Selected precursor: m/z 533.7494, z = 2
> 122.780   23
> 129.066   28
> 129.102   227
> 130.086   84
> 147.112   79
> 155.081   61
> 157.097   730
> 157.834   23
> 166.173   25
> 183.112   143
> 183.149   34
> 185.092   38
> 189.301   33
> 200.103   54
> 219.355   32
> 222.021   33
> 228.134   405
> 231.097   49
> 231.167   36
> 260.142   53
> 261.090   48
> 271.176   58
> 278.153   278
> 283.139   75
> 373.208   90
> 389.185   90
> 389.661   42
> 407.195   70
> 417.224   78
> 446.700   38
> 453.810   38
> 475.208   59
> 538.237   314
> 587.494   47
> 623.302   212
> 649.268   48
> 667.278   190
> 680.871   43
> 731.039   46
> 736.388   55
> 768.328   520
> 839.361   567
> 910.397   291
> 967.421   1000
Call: VGAATEMEMK
Confidence: near certain
Also possible: none found
PTMs: none
Elemental formula: C43H75N11O16S2
Calculated mass: 1065.4835 Da
Mass error: +0.7 ppm
From protein: Chaperonin GroEL (groEL, A0A2K8UEQ2)
Protein positions: 381-390
Taxon: Candidatus Thiodictyon
Neutral mass: 1065.484 Da
Order not fixed by the main ion series: none
Marked peaks:
147.11 y1
278.15 y2
407.20 y3
538.24 y4
667.28 y5
768.33 y6
839.36 y7
910.40 y8
967.42 y9
157.10 b2
228.13 b3
130.09 y1-NH3
260.14 y2-H2O
389.19 y3-H2O
649.27 y5-H2O
446.70 y8-H2O²⁺
475.21 y9-H2O²⁺
129.10 a2
129.07 internal-GA
200.10 internal-GAA
231.10 internal-TE
261.09 internal-EM

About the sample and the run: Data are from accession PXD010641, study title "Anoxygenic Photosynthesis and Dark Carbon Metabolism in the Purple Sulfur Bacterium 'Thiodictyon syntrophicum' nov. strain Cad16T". The specimen is from Candidatus Thiodictyon syntrophicum str. Cad16. Conditions of this sample: strain: Cad16T; genome: GCA_002813775.1; material: cells from in situ dialysis bag culture; medium: autotrophic Pfennig's medium II; setting: Lake Cadagno chemocline, in situ. Cleaved with trypsin. MS/MS on Q Exactive, fragmentation by HCD.